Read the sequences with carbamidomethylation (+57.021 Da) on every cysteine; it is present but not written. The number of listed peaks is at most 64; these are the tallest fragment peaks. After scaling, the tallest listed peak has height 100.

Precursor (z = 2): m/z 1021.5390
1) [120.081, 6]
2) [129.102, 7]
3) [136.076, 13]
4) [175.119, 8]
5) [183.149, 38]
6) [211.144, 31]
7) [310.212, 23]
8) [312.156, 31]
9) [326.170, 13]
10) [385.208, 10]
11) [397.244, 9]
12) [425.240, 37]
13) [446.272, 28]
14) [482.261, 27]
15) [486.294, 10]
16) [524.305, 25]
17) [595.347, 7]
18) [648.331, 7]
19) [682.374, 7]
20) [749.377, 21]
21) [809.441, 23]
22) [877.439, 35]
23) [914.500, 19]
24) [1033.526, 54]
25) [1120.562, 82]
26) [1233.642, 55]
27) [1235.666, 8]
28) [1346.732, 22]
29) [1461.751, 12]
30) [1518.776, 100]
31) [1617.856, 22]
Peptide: VDPLVGDLLSGVQTSDTGIR (near certain, 99%)
Modified residues: none | Precursor error: -2.8 ppm | Matched intensity: 93% | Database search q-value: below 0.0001 | Source protein: TOG domain-containing protein (LOC101246338, A0A3Q7G4A9) | Protein positions: 2341-2360 | Protein's organism: Solanum lycopersicum | Neutral mass: 2041.063 Da | Order taken from the database: V1-D2, G11-V12, S15-D16, T17-I19
Ions assigned:
175.119	y1
183.149	PL-CO internal
211.144	PL internal
310.212	PLV internal
312.156	b3
326.170	DPL internal
385.208	LVGD internal
397.244	a4
425.240	b4
446.272	y4
482.261	PLVGD internal
524.305	b5
595.347	PLVGDL internal
648.331	y6
749.377	y7
809.441	b8
877.439	y8
914.500	y18^2+
1033.526	y10
1120.562	y11
1233.642	y12
1346.732	y13
1461.751	y14
1518.776	y15
1617.856	y16

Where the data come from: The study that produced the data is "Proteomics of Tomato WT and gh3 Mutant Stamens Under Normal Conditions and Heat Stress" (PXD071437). The sample originates from Solanum lycopersicum. For digestion, trypsin was used. Spectrometer: Q Exactive.